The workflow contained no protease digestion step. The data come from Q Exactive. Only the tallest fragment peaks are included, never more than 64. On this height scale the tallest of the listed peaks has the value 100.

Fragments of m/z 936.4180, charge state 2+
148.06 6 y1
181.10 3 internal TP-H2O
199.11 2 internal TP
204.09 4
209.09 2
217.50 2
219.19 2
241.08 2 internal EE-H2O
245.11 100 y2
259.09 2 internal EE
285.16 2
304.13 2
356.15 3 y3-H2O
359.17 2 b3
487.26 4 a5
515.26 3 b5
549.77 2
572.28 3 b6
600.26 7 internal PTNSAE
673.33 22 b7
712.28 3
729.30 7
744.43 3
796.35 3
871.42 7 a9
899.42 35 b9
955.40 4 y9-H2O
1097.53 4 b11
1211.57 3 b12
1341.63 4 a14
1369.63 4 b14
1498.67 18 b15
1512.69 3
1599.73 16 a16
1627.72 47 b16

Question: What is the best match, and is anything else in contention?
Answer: DSRGVGTPEPTNSAEEPE
Conf.: 99%